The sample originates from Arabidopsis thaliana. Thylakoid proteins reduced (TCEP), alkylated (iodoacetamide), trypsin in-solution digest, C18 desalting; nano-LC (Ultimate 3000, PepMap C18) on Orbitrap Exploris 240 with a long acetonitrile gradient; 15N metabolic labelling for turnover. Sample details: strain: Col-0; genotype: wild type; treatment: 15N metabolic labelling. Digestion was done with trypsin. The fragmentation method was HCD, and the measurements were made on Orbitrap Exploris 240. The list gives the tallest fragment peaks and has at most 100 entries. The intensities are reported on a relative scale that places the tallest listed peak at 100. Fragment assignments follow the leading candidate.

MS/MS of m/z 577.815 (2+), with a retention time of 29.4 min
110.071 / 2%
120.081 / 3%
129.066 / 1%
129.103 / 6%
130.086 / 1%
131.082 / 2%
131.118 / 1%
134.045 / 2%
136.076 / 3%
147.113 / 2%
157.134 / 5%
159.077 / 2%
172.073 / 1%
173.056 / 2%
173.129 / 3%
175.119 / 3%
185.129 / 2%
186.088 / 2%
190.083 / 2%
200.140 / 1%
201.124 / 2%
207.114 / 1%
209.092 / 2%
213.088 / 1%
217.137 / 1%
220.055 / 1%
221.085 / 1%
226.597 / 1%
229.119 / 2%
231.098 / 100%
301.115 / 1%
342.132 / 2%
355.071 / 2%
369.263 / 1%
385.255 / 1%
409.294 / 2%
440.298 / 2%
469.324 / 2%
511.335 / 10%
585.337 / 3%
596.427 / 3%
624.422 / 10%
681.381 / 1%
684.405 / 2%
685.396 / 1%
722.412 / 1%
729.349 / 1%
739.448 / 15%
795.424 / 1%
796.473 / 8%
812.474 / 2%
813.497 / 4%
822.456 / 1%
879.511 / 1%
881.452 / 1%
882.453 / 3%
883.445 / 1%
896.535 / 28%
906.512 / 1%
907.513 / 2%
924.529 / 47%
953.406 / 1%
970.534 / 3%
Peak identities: y1 (134.045), internal-AI-CO (157.134), internal-DG (173.056), internal-AI (185.129), internal-GQ (186.088), internal-ID-CO (201.124), y2-H2O (213.088), internal-ID (229.119), y2 (231.098), internal-DGQ (301.115), y3-NH3 (342.132), b3 (369.263), b4 (440.298), b5 (511.335), a6 (596.427), b6 (624.422), b7 (739.448), b8 (796.473), a9 (896.535), b9-H2O (906.512), b9 (924.529)
Proposed peptide: RLVAAIDGQPD [very strong]
Modified residues: none
Molecular formula: C49H83N15O17
Calculated mass: 1153.6091 Da
Intensity explained: 75%
Cleavages seen: 8 of 10
Protein's organism: Arabidopsis thaliana
Neutral mass: 1153.615 Da
Residues the ladder does not order: R1-V3